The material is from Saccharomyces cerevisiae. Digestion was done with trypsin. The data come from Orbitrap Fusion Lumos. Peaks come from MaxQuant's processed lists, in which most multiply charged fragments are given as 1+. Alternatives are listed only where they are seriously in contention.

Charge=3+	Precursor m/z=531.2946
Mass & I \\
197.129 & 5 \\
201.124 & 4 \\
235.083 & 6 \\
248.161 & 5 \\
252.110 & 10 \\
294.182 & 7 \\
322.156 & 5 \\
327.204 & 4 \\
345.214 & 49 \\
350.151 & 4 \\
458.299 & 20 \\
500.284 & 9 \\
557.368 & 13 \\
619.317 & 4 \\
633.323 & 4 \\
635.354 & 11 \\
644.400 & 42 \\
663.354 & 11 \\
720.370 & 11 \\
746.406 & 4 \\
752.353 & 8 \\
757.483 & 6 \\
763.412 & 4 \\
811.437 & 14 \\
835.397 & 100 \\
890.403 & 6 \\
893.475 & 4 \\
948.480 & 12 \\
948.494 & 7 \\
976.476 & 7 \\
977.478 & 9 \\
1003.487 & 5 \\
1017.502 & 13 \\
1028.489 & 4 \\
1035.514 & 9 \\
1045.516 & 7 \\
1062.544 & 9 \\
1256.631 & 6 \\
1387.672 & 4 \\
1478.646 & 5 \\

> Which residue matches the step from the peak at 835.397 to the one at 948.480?
Delta = 113.083; match: leucine or isoleucine (L/I) (residue mass 113.084).

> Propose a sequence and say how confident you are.
IRETYGDLSVLPTK
Estimated confidence: firm

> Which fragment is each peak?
{"y2": 248.16, "y3": 345.21, "y4": 458.30, "y5": 557.37, "y6": 644.40, "y7": 757.48, "b4": 500.28, "b5": 663.35, "b6": 720.37, "b7": 835.40, "b8": 948.48, "b9": 1035.51, "y3-H2O": 327.20, "b9-H2O": 1017.50, "a5": 635.35, "int LS": 201.12}

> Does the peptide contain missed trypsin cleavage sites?
n = 1; after R2.

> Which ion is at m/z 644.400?
The peak at m/z 644.400 is y6: the last 6 residues (SVLPTK), charge 1+.

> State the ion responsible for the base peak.
Identity of m/z 835.397: b7 - the first 7 residues (IRETYGD), charge 1+.